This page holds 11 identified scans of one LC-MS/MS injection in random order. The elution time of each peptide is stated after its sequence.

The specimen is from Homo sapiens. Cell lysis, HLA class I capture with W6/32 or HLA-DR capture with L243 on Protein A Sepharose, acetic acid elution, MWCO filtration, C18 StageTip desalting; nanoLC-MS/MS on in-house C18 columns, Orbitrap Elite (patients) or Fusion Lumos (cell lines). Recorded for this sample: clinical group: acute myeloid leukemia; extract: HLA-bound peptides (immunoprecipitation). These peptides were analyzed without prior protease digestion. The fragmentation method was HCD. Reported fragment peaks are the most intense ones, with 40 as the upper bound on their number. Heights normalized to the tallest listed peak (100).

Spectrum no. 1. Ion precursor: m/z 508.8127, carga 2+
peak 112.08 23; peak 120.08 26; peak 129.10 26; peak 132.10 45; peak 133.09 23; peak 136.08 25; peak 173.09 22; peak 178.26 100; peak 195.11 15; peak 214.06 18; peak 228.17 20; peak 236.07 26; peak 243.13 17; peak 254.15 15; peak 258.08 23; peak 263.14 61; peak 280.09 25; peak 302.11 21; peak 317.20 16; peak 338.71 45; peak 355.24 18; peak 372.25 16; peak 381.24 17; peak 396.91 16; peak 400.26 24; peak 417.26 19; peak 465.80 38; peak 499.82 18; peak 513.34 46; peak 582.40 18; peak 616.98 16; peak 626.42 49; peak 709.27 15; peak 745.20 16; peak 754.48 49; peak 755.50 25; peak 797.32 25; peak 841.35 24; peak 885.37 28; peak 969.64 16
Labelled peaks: y2 = 263.14, b7 = 754.48, b6 = 626.42, b5 = 513.34, y1 = 132.10, b4 = 400.26, b2 = 173.09, precursor-H2O 2+ = 499.82, internal-IIQ = 355.24, b3-H2O = 254.15
Leading candidate: ATVKIIQML
Confidence: firm
Retention time: 84.1 min

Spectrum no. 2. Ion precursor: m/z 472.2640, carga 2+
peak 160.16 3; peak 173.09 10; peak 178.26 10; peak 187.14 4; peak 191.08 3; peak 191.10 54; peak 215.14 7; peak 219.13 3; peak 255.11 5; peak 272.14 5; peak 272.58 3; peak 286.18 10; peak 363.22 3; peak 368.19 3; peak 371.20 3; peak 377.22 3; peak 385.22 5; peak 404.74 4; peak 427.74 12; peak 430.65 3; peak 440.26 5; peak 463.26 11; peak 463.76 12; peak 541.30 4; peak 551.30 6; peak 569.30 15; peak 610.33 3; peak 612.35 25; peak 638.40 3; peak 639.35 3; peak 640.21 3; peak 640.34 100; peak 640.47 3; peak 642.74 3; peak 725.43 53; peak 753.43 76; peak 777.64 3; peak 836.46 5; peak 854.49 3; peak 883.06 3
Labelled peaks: b6 = 640.34, b7 = 753.43, y2 = 191.10, a7 = 725.43, a6 = 612.35, b5 = 569.30, b8 2+ = 427.74, precursor-H2O 2+ 13C = 463.76, precursor-H2O 2+ = 463.26, y2-H2O = 173.09, y3-H2O = 286.18, internal-LT = 215.14, b5-H2O = 551.30, b3 = 385.22, b2 = 272.14, b8-H2O = 836.46, b2-NH3 = 255.11, internal-LT-CO = 187.14, b7 2+ = 377.22, b3-NH3 = 368.19
Leading candidate: DRLPSALTA
Confidence: firm
Retention time: 55.4 min

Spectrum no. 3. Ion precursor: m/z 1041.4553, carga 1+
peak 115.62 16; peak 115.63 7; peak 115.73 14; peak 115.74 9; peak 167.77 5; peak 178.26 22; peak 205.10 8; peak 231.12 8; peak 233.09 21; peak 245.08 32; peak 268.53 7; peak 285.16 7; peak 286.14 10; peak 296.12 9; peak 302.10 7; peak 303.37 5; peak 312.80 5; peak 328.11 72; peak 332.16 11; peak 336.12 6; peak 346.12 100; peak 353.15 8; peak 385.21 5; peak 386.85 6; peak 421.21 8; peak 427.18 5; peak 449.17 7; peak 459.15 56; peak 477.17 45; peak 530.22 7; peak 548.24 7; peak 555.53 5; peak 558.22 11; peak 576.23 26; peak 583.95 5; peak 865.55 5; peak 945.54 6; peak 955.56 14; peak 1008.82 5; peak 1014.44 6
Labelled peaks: b3 = 346.12, b4-H2O = 459.15, b4 = 477.17, b2 = 245.08, b5 = 576.23, internal-TM = 233.09, internal-TMV = 332.16, y2 = 296.12, internal-MV = 231.12, y3 = 353.15, internal-TM-CO = 205.10, a5 = 548.24, internal-IGN = 285.16, a4 = 449.17
Leading candidate: DETMVIGNY
Confidence: firm
Retention time: 74.0 min

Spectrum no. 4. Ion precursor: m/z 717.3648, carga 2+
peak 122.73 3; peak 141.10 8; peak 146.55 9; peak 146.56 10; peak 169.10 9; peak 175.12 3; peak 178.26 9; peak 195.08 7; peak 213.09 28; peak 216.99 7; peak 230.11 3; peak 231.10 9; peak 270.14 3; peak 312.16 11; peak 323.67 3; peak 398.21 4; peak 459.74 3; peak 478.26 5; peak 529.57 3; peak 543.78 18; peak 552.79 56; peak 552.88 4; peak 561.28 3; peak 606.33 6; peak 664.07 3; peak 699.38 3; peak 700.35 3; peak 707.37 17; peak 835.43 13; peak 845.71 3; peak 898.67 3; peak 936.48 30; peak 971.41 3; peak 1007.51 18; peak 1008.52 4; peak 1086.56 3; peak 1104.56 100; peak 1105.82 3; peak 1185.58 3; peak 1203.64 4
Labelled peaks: y10 = 1104.56, y10 2+ = 552.79, y8 = 936.48, b2-H2O = 213.09, y9 = 1007.51, y10-H2O 2+ = 543.78, y6 = 707.37, y7 = 835.43, b3-H2O = 312.16, internal-PA = 169.10, b2 = 231.10, internal-PA-CO = 141.10, y5 = 606.33, y4 = 478.26, y11 = 1203.64, internal-PATQ = 398.21, y10-H2O = 1086.56, y1 = 175.12, y8-H2O 2+ = 459.74, internal-TQ = 230.11
Leading candidate: ETVPATQTQTTTR
Confidence: firm
Retention time: 28.0 min

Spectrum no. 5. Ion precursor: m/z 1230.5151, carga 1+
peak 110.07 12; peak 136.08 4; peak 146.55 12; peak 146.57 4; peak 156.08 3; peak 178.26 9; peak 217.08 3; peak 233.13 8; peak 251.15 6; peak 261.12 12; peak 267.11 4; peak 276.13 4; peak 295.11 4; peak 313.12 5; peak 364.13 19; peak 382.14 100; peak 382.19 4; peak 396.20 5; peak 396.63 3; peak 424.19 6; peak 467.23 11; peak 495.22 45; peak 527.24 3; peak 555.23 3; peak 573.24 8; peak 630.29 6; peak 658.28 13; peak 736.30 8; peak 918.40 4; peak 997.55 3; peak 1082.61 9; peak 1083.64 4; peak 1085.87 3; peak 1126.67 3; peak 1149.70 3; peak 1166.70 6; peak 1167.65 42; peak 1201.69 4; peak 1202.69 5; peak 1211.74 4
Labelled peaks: b3 = 382.14, b4 = 495.22, b5 = 658.28, internal-YP = 261.12, immonium H = 110.07, a4 = 467.23, y4 = 573.24, y5 = 736.30, internal-YP-CO = 233.13, a5 = 630.29, internal-YPY = 424.19, internal-HI = 251.15, y2 = 313.12, immonium Y = 136.08, b7 = 918.40, internal-EH = 267.11, y2-H2O = 295.11, a2 = 217.08, y4-H2O = 555.23
Leading candidate: DEHIYPYMY
Confidence: firm
Retention time: 76.7 min

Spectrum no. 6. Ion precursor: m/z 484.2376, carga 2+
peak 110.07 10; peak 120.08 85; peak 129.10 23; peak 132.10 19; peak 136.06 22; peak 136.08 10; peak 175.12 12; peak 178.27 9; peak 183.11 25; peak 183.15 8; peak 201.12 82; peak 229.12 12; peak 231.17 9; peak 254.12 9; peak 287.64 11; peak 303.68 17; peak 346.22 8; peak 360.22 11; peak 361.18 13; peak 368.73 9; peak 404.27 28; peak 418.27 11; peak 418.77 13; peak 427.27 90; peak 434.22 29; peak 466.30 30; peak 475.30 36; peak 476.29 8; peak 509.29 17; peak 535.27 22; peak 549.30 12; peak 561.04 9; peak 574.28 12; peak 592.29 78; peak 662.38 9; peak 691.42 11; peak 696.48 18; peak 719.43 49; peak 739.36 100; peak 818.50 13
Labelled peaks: y7 = 739.36, immonium F = 120.08, a2 = 201.12, y6 = 592.29, y4 = 434.22, y5 = 535.27, y7-H2O 2+ = 361.18, b2 = 229.12, y6-H2O = 574.28, y1 = 175.12, y6-H2O 2+ = 287.64
Leading candidate: EVFGTGAMR
Confidence: firm
Retention time: 49.6 min

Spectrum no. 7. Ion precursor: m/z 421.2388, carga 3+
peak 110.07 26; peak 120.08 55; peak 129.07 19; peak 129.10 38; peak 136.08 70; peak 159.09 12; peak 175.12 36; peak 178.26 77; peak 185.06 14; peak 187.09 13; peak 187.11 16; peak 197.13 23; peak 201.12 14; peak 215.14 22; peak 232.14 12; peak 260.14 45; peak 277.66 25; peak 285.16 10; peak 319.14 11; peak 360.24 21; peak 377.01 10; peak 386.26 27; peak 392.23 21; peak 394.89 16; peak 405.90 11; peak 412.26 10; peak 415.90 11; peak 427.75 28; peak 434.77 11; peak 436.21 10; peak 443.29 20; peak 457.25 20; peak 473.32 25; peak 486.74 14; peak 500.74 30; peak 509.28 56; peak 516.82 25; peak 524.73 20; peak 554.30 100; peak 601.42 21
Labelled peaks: immonium F = 120.08, y1 = 175.12, y7 2+ = 386.26, y4 = 473.32, y9 2+ = 516.82, y3 = 360.24, y5 = 601.42, y8 2+ = 443.29, y2 = 232.14, y8-NH3 2+ = 434.77, internal-FNG = 319.14, internal-NGI = 285.16
Leading candidate: DNFNGIKIKGR
Confidence: firm
Retention time: 41.3 min

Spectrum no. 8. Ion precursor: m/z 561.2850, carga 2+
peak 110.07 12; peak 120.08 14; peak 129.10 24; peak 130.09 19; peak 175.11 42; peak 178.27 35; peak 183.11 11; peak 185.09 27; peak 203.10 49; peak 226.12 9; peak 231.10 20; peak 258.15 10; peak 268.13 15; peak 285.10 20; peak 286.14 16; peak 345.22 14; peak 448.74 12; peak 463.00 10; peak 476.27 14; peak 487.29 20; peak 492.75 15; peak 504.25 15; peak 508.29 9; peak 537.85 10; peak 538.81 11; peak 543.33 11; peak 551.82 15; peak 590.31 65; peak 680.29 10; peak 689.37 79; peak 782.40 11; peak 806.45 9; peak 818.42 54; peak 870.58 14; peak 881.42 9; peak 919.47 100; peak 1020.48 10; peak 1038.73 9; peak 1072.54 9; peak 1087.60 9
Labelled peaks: y8 = 919.47, y6 = 689.37, y5 = 590.31, y7 = 818.42, b2 = 203.10, a2 = 175.11, b2-H2O = 185.09, internal-TE = 231.10, b3-H2O = 286.14, y3 = 345.22
Leading candidate: TTTEVNMARV
Confidence: firm
Retention time: 47.7 min

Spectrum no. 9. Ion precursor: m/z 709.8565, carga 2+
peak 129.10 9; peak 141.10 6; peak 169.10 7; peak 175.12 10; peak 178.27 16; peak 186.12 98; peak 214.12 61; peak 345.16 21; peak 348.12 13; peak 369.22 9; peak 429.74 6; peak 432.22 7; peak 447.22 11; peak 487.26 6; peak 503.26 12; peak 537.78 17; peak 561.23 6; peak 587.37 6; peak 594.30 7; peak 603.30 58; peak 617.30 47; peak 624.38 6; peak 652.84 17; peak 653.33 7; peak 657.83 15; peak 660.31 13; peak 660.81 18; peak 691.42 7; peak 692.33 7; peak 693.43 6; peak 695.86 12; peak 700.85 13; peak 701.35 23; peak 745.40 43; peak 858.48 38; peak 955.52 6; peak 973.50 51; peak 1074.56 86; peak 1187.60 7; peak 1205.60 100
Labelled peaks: y10 = 1205.60, a2 = 186.12, y9 = 1074.56, b2 = 214.12, y10 2+ = 603.30, y8 = 973.50, y5 = 617.30, y6 = 745.40, y7 = 858.48, precursor-NH3 2+ = 701.35, b3 = 345.16, y9 2+ = 537.78, y11 2+ = 652.84, precursor-H2O 2+ = 700.85, internal-MTD = 348.12, y4 = 503.26, y1 = 175.12, y10-H2O 2+ = 594.30, y10-H2O = 1187.60, y3 = 432.22, y7 2+ = 429.74, b5 = 561.23, y8 2+ = 487.26
Leading candidate: NVMTDLKNAQER
Confidence: firm
Retention time: 52.6 min

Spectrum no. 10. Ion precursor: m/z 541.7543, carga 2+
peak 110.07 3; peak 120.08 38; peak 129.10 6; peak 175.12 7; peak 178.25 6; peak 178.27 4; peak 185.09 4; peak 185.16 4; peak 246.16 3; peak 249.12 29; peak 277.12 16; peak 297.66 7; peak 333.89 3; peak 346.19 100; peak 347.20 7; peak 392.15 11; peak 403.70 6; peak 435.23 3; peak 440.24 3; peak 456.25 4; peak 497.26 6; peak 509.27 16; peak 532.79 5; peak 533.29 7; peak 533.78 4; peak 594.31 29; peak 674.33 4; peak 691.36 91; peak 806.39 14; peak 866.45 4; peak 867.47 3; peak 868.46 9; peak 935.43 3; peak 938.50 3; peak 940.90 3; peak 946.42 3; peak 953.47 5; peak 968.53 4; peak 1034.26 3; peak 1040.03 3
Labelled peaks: y6 2+ = 346.19, y6 = 691.36, immonium F = 120.08, a2 = 249.12, y5 = 594.31, b2 = 277.12, y7 = 806.39, b3 = 392.15, y1 = 175.12, y5 2+ = 297.66, y4 = 497.26, y7 2+ = 403.70, y6-NH3 = 674.33, y2 = 246.16, y8 = 935.43, immonium H = 110.07
Leading candidate: FEDPPNHAR
Confidence: firm
Retention time: 22.6 min

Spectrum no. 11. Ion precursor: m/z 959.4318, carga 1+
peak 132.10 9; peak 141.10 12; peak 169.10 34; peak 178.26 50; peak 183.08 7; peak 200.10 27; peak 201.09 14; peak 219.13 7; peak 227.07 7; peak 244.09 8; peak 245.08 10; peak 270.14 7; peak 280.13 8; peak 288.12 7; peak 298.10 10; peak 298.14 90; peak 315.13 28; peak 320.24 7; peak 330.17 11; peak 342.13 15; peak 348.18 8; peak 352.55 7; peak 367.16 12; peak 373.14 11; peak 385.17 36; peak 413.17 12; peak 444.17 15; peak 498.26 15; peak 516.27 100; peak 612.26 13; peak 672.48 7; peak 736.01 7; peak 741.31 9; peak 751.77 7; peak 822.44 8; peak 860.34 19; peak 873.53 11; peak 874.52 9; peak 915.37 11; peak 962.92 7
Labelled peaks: y5 = 516.27, internal-EPA = 298.14, internal-PAES = 385.17, b3 = 315.13, b2 = 200.10, internal-DEP = 342.13, y5-H2O = 498.26, b4 = 444.17, b6 = 612.26, internal-DEPA = 413.17, internal-QDE = 373.14, y3-H2O = 330.17, b7 = 741.31, y1 = 132.10, internal-EPA-H2O = 280.13, y3 = 348.18, internal-AES = 288.12, y2 = 219.13
Leading candidate: AQDEPAESL
Confidence: firm
Retention time: 47.6 min